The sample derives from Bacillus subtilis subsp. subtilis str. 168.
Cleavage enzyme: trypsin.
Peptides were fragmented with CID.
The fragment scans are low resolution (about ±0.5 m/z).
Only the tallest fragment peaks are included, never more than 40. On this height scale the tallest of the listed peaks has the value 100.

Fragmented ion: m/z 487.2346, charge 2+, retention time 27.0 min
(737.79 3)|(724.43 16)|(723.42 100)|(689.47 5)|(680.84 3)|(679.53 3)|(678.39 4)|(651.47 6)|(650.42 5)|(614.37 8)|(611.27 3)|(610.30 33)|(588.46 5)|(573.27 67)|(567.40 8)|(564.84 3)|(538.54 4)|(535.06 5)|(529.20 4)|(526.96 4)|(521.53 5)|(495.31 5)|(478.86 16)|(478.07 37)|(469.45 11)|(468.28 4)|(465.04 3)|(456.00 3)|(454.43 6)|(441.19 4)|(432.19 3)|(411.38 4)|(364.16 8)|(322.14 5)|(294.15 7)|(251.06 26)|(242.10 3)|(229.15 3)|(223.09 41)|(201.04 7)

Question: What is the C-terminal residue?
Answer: Lysine (K).

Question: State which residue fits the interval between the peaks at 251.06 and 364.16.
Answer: The interval measures 113.10 and matches leucine or isoleucine (L/I), residue mass 113.08.

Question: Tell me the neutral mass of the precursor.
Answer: 972.455 Da, obtained as 2 × (m/z − 1.00728).

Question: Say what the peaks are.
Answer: y2 (294.15), y4 (495.31), y5 (610.30), y6 (723.42), b2 (251.06), b3 (364.16), a2 (223.09), p-H2O²⁺ (478.07), y5 M+1 (611.27), y6 M+1 (724.43)

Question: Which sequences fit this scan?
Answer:
  SYLDSNFK	95%

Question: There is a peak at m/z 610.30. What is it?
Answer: m/z 610.30 is y5: the last 5 residues (DSNFK), charge 1+.